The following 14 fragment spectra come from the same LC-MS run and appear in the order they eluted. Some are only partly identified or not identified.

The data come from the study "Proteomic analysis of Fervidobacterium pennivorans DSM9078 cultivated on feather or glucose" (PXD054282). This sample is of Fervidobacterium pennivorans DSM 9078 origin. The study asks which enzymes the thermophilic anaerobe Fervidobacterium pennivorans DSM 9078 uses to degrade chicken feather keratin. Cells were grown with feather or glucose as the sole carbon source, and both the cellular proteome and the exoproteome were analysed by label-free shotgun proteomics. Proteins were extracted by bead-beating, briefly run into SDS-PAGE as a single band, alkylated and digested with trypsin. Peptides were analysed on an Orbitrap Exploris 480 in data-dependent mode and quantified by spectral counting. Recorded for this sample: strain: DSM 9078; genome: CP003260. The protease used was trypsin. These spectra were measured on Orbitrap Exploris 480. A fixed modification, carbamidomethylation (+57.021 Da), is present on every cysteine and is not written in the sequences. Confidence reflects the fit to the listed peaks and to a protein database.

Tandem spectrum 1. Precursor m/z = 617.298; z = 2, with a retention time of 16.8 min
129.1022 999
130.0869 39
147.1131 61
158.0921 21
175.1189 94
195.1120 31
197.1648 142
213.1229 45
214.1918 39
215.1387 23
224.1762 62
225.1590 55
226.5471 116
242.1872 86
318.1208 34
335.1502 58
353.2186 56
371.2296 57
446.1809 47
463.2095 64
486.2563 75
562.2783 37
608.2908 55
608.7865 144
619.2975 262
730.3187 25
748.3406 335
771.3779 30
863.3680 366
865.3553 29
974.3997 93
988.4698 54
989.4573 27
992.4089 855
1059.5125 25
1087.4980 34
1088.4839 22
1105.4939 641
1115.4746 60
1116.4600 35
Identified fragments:
- y1 +R, 175.1189
- y2 +C, 335.1502
- y3 +Q, 463.2095
- y4 +V, 562.2783
- y5 +G, 619.2975
- y6 +E, 748.3406
- y7 +D, 863.3680
- y8 +E, 992.4089
- y9 +L, 1105.4939
- b2 +KL, 242.1872
- b3 +E, 371.2296
- b4 +D, 486.2563
- y1-NH3, 158.0921
- y2-NH3, 318.1208
- y3-NH3, 446.1809
- y8-H2O, 974.3997
- b2-H2O, 224.1762
- b2-NH3, 225.1590
- b3-H2O, 353.2186
- a2, 214.1918
- precursor-H2O++, 608.2908
- precursor-NH3++, 608.7865
Top candidate: KLEDEGVQCR [99%]
Protein: PLP-dependent enzyme possibly involved in cell wall biogenesis (Ferpe_0240, H9UA46)

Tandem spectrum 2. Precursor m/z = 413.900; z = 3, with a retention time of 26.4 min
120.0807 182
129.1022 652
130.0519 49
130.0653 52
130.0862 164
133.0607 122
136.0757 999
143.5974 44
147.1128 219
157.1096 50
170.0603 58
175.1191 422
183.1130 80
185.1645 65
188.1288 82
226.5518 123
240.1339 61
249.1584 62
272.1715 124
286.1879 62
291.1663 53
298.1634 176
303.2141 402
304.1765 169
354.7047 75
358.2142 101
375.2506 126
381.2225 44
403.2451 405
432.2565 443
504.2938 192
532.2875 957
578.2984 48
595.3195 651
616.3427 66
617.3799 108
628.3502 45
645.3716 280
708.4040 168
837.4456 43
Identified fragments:
- y1 +R, 175.1191
- y2 +K, 303.2141
- y3 +E, 432.2565
- y4 +Y, 595.3195
- y4++, 298.1634
- y5 +L, 708.4040
- y5++, 354.7047
- y6 +E, 837.4456
- b2 +RF, 304.1765
- b3 +V, 403.2451
- b4 +E, 532.2875
- b5 +L, 645.3716
- y1-H2O, 157.1096
- y2-NH3, 286.1879
- y2-NH3++, 143.5974
- y4-NH3, 578.2984
- b5-NH3, 628.3502
- a3, 375.2506
- a4, 504.2938
- a5, 617.3799
- F immonium, 120.0807
- Y immonium, 136.0757
Top candidate: RFVELYEKR [99%]
Protein: Amino acid/amide ABC transporter substrate-binding protein, HAAT family (Ferpe_1258, H9UCU5)

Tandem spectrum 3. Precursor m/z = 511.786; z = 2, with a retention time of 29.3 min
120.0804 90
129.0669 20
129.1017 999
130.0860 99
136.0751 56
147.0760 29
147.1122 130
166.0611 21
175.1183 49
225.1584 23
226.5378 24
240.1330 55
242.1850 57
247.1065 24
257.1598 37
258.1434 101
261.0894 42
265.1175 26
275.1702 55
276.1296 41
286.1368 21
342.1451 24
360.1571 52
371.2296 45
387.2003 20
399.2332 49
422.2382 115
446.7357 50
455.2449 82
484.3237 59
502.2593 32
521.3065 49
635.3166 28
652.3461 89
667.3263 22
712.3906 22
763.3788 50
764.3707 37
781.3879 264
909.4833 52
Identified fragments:
- y1 +K, 147.1122
- y2 +Q, 275.1702
- y3 +F, 422.2382
- y4 +V, 521.3065
- y5 +M, 652.3461
- y6 +E, 781.3879
- y7 +K, 909.4833
- y7++, 455.2449
- b2 +LK, 242.1850
- b3 +E, 371.2296
- y1-H2O, 129.1017
- y1-NH3, 130.0860
- y2-H2O, 257.1598
- y2-NH3, 258.1434
- y5-NH3, 635.3166
- y6-H2O, 763.3788
- y7-NH3++, 446.7357
- b2-NH3, 225.1584
- internal EM, 261.0894
- internal EMV-H2O, 342.1451
- internal EMV, 360.1571
- F immonium, 120.0804
Top candidate: LKEMVFQK [90%]
Protein: Glycine--tRNA ligase beta subunit (glyS, H9UCQ5)

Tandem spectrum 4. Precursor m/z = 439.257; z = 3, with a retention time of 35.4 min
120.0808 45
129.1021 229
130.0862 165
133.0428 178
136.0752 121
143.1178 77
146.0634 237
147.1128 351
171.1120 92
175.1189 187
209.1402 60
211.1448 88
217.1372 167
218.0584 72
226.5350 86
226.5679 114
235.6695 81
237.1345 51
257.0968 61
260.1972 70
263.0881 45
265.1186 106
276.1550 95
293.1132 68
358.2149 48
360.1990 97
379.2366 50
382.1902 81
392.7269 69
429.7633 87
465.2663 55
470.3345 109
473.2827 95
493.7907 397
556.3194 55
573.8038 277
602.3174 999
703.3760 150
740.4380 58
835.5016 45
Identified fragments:
- y1 +K, 147.1128
- y2 +I, 260.1972
- y4 +PL, 470.3345
- y4++, 235.6695
- y7 +VEH, 835.5016
- b3 +MLH, 382.1902
- y1-H2O, 129.1021
- y1-NH3, 130.0862
- a2, 217.1372
Top candidate: MLHVVEHPLIK [99%]
Protein: Uracil phosphoribosyltransferase (upp, H9UBJ5)

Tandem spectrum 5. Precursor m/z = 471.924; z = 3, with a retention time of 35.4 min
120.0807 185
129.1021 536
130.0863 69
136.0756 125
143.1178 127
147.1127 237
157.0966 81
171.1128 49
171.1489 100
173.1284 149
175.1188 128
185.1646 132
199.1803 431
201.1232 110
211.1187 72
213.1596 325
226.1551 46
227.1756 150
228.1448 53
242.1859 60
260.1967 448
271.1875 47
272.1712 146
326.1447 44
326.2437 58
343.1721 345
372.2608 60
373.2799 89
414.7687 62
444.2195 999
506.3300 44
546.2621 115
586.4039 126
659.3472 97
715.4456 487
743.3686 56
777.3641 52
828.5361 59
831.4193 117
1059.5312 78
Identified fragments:
- y1 +K, 147.1127
- y3 +PK, 372.2608
- y7, 831.4193
- y9 +DI, 1059.5312
- b2 +GV, 157.0966
- y1-NH3, 130.0863
- a2, 129.1021
Top candidate: GVVVDISQDEPKK [90%]
Protein: DNA-directed RNA polymerase subunit beta' (rpoC, H9UF08)

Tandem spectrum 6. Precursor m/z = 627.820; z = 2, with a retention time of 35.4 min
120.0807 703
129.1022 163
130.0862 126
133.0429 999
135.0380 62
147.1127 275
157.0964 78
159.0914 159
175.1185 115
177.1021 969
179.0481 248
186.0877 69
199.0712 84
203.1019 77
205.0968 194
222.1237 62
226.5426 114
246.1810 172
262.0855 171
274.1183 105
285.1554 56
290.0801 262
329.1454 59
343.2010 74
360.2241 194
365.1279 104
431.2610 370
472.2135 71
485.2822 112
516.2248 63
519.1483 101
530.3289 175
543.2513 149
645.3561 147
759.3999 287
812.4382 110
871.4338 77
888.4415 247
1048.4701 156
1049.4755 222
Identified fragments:
- y1 +R, 175.1185
- y4 +PNV, 485.2822
- y7-NH3, 812.4382
- W immonium, 159.0914
Top candidate: [-17.0265]-QQWSTRPNVR [60%]; else KFWM[+15.9949]DLLER isolated at M+1 [5%]
The evidence is split between these peptides.
Likely also present: GFCENDVANVK, 2+, precursor 626.78. Ions: y1 147.1127, b2 205.0968, y2 246.1810, y3 360.2241, b3 365.1279, y4 431.2610, y5 530.3289, y6 645.3561, y7 759.3999, y8 888.4415, y9 1048.4701

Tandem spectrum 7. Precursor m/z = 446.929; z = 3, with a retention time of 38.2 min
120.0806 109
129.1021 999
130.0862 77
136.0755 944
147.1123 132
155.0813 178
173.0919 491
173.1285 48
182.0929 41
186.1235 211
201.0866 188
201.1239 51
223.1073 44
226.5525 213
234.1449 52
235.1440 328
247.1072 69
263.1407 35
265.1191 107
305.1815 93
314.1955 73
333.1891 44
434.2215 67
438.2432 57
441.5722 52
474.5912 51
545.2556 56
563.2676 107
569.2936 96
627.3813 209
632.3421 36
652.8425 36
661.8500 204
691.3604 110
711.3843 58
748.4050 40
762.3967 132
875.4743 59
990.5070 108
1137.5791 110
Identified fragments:
- y5, 627.3813
- y5++, 314.1955
- b2-H2O, 182.0929
Top candidate: QAIVDGKPLIER [60%]

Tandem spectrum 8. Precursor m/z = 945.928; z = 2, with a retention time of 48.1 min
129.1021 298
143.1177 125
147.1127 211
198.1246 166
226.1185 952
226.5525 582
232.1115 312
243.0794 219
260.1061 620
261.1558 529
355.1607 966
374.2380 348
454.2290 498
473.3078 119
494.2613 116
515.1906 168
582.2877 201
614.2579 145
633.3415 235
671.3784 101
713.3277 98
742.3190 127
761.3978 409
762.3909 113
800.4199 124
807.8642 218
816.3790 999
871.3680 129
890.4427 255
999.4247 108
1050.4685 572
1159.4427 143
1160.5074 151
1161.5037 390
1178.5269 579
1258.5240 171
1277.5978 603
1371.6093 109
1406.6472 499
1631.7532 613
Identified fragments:
- y1 +K, 147.1127
- y2 +N, 261.1558
- y3 +L, 374.2380
- y4 +V, 473.3078
- y5 +C, 633.3415
- y7 +GA, 761.3978
- y8 +E, 890.4427
- y9 +C, 1050.4685
- y10 +Q, 1178.5269
- y11 +V, 1277.5978
- y12 +E, 1406.6472
- y14 +PQ, 1631.7532
- y14++, 816.3790
- b2 +VC, 260.1061
- b5 +PQE, 614.2579
- b6 +V, 713.3277
- b11, 1258.5240
- y1-H2O, 129.1021
- y10-H2O, 1160.5074
- y10-NH3, 1161.5037
- y14-NH3++, 807.8642
- a2, 232.1115
- internal PQ-CO, 198.1246
- internal PQ, 226.1185
- internal PQE, 355.1607
- internal PQEV, 454.2290
- internal CPQE, 515.1906
- internal PQEVQ, 582.2877
- internal PQEVQC, 742.3190
Top candidate: VCPQEVQCEGACVLNK [99%]
Protein: NADPH-dependent glutamate synthase, homotetrameric (Ferpe_0435, H9UAN2)

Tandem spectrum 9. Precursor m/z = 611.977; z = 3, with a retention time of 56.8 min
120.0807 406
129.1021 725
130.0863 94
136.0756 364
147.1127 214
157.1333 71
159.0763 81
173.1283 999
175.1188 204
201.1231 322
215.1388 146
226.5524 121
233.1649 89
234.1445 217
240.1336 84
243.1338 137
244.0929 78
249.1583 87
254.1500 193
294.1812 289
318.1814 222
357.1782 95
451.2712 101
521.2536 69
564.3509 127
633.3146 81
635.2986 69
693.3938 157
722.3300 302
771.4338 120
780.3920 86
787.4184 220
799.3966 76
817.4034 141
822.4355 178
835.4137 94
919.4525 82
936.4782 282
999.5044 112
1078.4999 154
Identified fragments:
- y1 +K, 147.1127
- y2 +S, 234.1445
- y5 +ATD, 521.2536
- y6 +N, 635.2986
- y7 +S, 722.3300
- y8 +I, 835.4137
- y10 +NE, 1078.4999
- y15++, 817.4034
- b2 +SI, 201.1231
- b9, 999.5044
- y1-H2O, 129.1021
- y1-NH3, 130.0863
- a2, 173.1283
- internal LEN, 357.1782
Top candidate: SILENAKNEISNATDSK [99%]
Protein: Phenylalanine--tRNA ligase alpha subunit (pheS, H9UCV2)

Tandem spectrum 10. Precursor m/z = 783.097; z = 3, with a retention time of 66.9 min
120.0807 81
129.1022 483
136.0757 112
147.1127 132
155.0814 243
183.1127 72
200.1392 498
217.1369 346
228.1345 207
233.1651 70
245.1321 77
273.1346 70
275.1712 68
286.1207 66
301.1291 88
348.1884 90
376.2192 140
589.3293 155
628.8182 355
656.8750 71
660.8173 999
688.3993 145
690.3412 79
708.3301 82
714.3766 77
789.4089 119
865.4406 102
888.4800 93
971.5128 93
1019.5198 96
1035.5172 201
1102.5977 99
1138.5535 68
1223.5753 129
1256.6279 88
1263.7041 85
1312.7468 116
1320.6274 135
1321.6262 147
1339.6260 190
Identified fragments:
- y1 +K, 147.1127
- y6, 690.3412
- y7 +V, 789.4089
- y8 +V, 888.4800
- y10 +TL, 1102.5977
- y12 +PL, 1312.7468
- y12++, 656.8750
- y1-H2O, 129.1022
- y18-NH3++, 971.5128
- a2, 233.1651
- F immonium, 120.0807
Top candidate: LFKEVTESTPLTLVVKDENGK [90%]
Protein: Large ribosomal subunit protein bL25 (rplY, H9UBV0)
Likely also present: MIPGM[+15.9949]GGAMDLVTGAK, 2+, precursor 782.88. Ions: b2 245.1321, y3 275.1712, y4 376.2192, y11 1019.5198, y13 1223.5753, y14 1320.6274

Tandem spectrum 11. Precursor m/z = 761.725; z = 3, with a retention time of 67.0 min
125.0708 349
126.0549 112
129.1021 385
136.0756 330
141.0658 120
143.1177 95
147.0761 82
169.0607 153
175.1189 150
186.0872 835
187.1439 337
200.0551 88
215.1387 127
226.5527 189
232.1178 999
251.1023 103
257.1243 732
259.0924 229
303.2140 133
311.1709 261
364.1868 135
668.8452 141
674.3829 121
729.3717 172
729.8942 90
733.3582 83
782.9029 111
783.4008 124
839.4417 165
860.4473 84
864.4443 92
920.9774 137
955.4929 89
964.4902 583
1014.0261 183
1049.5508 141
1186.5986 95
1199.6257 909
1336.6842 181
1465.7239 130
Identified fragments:
- y1 +R, 175.1189
- y2 +K, 303.2140
- y5 +EIE, 674.3829
- y7 +AD, 860.4473
- y10 +PEI, 1199.6257
- y11 +H, 1336.6842
- y11++, 668.8452
- y12 +E, 1465.7239
- y13++ +V, 782.9029
- y14++ +L, 839.4417
- y15++ +Y, 920.9774
- y16++ +S, 964.4902
- y17++ +V, 1014.0261
- y18++ +A, 1049.5508
- b2 +AN, 186.0872
- b3 +A, 257.1243
- y16-H2O++, 955.4929
- b2-NH3, 169.0607
- internal SY, 251.1023
- internal SYL, 364.1868
- Y immonium, 136.0756
- y13++ M+1, 783.4008
Top candidate: ANAVSYLVEHPEIADEIEKR [99%]
Protein: Protein RecA (recA, H9UDW4)

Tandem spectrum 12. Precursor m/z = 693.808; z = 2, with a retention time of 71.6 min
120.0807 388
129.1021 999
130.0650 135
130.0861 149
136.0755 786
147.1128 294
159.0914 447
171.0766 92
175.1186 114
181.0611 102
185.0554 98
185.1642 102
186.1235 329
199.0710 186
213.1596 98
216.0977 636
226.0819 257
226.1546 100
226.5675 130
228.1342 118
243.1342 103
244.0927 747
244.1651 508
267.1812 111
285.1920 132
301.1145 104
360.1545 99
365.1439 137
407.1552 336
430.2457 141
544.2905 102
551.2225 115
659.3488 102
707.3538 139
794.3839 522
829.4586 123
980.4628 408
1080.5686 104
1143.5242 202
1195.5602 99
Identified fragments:
- y1 +K, 147.1128
- y2 +P, 244.1651
- y3 +W, 430.2457
- y4 +N, 544.2905
- y5 +Y, 707.3538
- y6 +S, 794.3839
- y7 +W, 980.4628
- y8 +Y, 1143.5242
- b2 +NE, 244.0927
- b3 +Y, 407.1552
- y1-H2O, 129.1021
- y1-NH3, 130.0861
- y2-H2O, 226.1546
- b2-H2O, 226.0819
- a2, 216.0977
- internal SYN, 365.1439
- internal WSYN, 551.2225
- Y immonium, 136.0755
- W immonium, 159.0914
Top candidate: NEYWSYNWPK [99%]
Protein: Esterase/lipase (Ferpe_1187, H9UCN7)

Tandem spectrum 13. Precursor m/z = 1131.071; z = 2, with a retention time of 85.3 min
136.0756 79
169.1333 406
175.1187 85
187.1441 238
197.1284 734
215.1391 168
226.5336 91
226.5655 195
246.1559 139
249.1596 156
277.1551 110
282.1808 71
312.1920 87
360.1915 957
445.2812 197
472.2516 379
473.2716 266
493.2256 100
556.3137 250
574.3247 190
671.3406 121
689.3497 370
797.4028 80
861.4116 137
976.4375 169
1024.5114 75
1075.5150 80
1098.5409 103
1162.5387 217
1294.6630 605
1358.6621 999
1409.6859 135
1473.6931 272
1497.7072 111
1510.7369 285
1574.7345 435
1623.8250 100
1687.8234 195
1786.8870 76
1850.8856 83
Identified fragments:
- y1 +R, 175.1187
- y2 +A, 246.1559
- y4 +PE, 472.2516
- y7 +EM[+15.9949]I, 861.4116
- y8 +D, 976.4375
- y9 +V, 1075.5150
- y10 +S, 1162.5387
- y12 +PV, 1358.6621
- y13 +D, 1473.6931
- y14 +T, 1574.7345
- y15 +I, 1687.8234
- y16 +Y, 1850.8856
- b2 +TI, 215.1391
- b3 +P, 312.1920
- b5 +VY, 574.3247
- y10-CH4SO, 1098.5409
- y12-CH4SO, 1294.6630
- y13-CH4SO, 1409.6859
- y14-CH4SO, 1510.7369
- y15-CH4SO, 1623.8250
- y16-CH4SO, 1786.8870
- b2-H2O, 197.1284
- b5-H2O, 556.3137
- a2, 187.1441
- internal YI-CO, 249.1596
- internal YI, 277.1551
- internal PVY, 360.1915
- internal YITD, 493.2256
- internal PVYITD, 689.3497
- Y immonium, 136.0756
Top candidate: TIPVYITDPVSVDEM[+15.9949]IPEAR [99%]
Protein: Probable butyrate kinase (buk, H9UAE2)

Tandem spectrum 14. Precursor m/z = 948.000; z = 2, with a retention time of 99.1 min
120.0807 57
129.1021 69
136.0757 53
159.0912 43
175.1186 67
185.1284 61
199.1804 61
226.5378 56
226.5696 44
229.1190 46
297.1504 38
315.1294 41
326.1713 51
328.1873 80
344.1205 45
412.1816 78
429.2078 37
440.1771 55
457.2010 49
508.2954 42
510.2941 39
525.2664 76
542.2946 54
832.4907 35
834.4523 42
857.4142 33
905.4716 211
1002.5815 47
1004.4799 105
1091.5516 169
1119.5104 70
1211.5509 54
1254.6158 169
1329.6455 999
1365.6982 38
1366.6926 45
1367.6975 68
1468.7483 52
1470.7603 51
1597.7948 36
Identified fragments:
- y1 +R, 175.1186
- y7, 905.4716
- y8 +W, 1091.5516
- y9 +Y, 1254.6158
- y10 +L, 1367.6975
- y11 +T, 1468.7483
- y12 +E, 1597.7948
- b2 +LA, 185.1284
- b5-H2O, 510.2941
- Y immonium, 136.0757
- W immonium, 159.0912
Top candidate: LAIETLYWPLYEVER [99%]
Protein: 2-oxoacid:ferredoxin oxidoreductase, beta subunit (Ferpe_1200, H9UCP5)